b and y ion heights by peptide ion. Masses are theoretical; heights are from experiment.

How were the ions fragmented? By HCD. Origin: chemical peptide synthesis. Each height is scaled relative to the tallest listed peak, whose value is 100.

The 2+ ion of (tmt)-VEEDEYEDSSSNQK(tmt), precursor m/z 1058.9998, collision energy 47
702.351	100% b4;
329.239	90% b1;
458.281	65% b2;
376.276	39% y1;
831.393	38% b5;
587.324	27% b3;
504.334	16% y2;
618.377	9% y3;
994.457	9% b6;
1238.526	6% b8;
705.409	5% y4;
792.441	5% y5;
879.473	5% y6;
1123.499	4% b7

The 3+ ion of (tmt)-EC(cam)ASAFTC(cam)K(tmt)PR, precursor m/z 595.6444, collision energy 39
748.350	100% b5;
272.172	73% y2;
713.860	69% y10++;
677.313	62% b4;
175.119	57% y1;
359.213	56% b1;
590.281	53% b3;
757.381	42% b9++;
805.907	28% b10++;
890.508	24% y5;
895.418	24% b6;
633.845	21% y9++;
1037.576	21% y6;
598.326	20% y8++;
789.460	20% y4;
1195.646	18% y8;
395.234	16% y4++;
445.758	16% y5++;
554.810	13% y7++;
1108.614	12% y7;
629.430	9% y3;
1266.683	8% y9;
315.218	7% y3++;
996.466	5% b7;
1426.713	3% y10

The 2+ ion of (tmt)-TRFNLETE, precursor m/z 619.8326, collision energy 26
495.782	100% b6++;
546.306	67% b7++;
249.108	36% y2;
990.557	32% b6;
148.060	10% y1;
431.261	9% b5++;
861.514	8% b5;
374.719	7% b4++;
748.430	6% b4;
1091.605	6% b7;
378.151	3% y3

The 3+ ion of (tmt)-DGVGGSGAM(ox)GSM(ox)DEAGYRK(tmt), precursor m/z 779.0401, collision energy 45
345.197	100% b1;
476.774	31% y6++;
376.276	29% y1;
759.383	19% b7;
412.253	16% y5++;
830.421	16% b8;
501.287	13% b3;
402.219	12% b2;
615.330	9% b5;
952.541	9% y6;
823.499	7% y5;
558.308	6% b4;
702.362	6% b6;
534.288	4% y7++;
752.462	4% y4;
1505.693	4% y11;
1067.568	3% y7